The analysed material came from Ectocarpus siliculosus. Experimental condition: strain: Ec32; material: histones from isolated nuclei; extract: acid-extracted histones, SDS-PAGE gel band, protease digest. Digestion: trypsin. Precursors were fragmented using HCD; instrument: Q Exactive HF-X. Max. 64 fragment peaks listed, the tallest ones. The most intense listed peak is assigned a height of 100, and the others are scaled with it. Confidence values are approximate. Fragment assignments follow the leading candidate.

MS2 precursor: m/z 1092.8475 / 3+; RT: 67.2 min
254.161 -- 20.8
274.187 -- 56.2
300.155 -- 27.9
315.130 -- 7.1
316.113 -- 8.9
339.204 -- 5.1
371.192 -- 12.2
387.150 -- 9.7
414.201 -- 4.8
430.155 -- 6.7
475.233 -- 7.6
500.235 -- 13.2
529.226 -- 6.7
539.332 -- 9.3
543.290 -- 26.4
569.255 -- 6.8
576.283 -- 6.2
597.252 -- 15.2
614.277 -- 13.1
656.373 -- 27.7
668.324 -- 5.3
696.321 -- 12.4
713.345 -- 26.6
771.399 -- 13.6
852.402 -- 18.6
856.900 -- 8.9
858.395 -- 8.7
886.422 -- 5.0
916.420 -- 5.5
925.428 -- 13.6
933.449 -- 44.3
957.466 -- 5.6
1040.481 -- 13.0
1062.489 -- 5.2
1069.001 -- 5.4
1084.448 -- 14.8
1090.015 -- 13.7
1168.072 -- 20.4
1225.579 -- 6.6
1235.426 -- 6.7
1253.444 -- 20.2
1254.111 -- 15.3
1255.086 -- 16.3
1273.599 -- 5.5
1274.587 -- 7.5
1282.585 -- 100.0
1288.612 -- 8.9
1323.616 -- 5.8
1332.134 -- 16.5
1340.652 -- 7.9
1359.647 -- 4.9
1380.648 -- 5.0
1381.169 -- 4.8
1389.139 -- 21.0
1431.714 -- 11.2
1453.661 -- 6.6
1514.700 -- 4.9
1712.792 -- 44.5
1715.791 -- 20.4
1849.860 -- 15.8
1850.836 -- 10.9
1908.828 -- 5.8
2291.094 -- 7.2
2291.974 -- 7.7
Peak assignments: 274.187: y2 +VR, 543.290: y5 +PGD, 656.373: y6 +I, 771.399: y7 +D, 886.422: y8 +D, 957.466: y9 +A, 1340.652: y13, 1514.700: y14 +C[+71.0371], 1712.792: y16 +PT, 856.900: y16²⁺, 1849.860: y17 +H, 925.428: y17²⁺, 1040.481: y19²⁺ +MV, 1090.015: y20²⁺ +V, 1168.072: y22²⁺ +GV, 1225.579: y23²⁺ +D, 1282.585: y25²⁺ +GG, 1332.134: y26²⁺ +V, 1389.139: y27²⁺ +N, 1453.661: y28²⁺ +E, 300.155: b3 +ALD, 371.192: b4 +A, 500.235: b5 +E, 614.277: b6 +N, 713.345: b7 +V, 1323.616: y13-NH3, 916.420: y17-H2O²⁺, 1273.599: y25-H2O²⁺, 1380.648: y27-NH3²⁺, 597.252: b6-NH3, 696.321: b7-NH3, 315.130: internal AEN, 316.113: internal DAE, 414.201: internal AENV, 430.155: internal DAEN
What it could be:
- ALDAENVGGDGVVMVHPTC[+71.0371]GPTQADDIPGDVR (confidence 90%)
Chemical formula: C136H218N40O50S2
Calculated monoisotopic mass: 3275.5187 Da
Mass error: +0.6 ppm
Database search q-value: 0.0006
Organism: Ectocarpus siliculosus
Precursor neutral mass: 3275.521 Da
Order taken from the database: A1-D3, G11-V12, M14-V15, P17-T18, G20-Q23, P28-D30, V31-R32